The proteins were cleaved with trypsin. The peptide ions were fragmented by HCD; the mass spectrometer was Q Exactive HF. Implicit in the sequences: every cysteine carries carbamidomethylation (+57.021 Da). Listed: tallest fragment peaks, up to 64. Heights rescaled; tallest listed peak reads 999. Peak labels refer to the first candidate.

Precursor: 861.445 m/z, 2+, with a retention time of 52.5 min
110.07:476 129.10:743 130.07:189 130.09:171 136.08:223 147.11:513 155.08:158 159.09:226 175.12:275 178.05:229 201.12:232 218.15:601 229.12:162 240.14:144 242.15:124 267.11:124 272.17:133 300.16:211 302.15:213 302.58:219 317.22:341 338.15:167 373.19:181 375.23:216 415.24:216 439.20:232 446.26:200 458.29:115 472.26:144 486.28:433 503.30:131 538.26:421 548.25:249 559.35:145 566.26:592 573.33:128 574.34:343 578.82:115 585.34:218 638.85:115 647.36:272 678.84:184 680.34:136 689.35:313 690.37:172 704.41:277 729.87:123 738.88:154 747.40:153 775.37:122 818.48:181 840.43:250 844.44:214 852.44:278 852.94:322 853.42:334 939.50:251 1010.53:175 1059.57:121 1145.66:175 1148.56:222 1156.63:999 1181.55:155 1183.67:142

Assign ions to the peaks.
110.07 = immonium H, 129.10 = y1-H2O, 130.09 = y1-NH3, 147.11 = y1, 159.09 = immonium W, 201.12 = a2, 218.15 = y2, 229.12 = b2, 267.11 = internal-EH, 300.16 = b3, 317.22 = y3, 338.15 = internal-AEH, 486.28 = y4-NH3, 503.30 = y4, 538.26 = a5, 548.25 = b5-H2O, 566.26 = b5, 574.34 = y5, 578.82 = y10(2+), 638.85 = y11-NH3(2+), 647.36 = y11(2+), 689.35 = y6, 738.88 = y13-NH3(2+), 747.40 = y13(2+), 852.44 = precursor-H2O(2+), 852.94 = precursor-NH3(2+), 1059.57 = y9, 1148.56 = b10, 1156.63 = y10

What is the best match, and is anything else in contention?
EVAEHPEKIDAWVAK
Est. probability: 99%